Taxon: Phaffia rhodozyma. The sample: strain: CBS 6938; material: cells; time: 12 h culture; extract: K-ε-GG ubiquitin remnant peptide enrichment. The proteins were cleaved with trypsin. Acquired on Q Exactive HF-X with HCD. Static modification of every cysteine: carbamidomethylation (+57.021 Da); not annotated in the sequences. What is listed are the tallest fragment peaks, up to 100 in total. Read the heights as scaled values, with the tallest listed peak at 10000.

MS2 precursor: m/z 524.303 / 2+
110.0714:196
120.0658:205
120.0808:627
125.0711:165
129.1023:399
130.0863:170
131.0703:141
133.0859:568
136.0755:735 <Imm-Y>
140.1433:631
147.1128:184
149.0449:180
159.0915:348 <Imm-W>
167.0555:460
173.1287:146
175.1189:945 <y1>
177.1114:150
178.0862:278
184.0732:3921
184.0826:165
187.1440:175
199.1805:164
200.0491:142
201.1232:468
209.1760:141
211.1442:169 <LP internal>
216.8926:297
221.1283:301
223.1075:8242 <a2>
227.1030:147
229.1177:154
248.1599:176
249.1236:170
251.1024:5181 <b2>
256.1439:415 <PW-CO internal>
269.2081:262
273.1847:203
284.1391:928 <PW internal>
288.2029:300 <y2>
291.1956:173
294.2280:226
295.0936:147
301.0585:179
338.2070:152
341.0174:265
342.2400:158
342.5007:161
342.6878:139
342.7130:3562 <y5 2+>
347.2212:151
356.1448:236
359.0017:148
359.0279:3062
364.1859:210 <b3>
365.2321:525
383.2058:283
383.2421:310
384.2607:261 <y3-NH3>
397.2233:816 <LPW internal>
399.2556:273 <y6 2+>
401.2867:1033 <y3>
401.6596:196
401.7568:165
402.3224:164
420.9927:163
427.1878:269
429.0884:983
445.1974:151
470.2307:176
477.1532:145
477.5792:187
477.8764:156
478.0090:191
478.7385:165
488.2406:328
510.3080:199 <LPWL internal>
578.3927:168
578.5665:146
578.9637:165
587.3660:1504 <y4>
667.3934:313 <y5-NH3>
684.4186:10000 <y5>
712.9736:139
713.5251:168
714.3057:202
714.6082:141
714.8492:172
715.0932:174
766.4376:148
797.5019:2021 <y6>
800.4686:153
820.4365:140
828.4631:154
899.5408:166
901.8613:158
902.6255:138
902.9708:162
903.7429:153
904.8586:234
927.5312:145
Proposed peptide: SYLPWLIR - secure
Modifications: none | Formula: C52H78N12O11 | Matched intensity: 61% | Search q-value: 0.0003 | Protein match: Trehalase-like N-terminal domain-containing protein (A0A0F7SF10) | Location: 110-117 | Observed mass: 1046.591 Da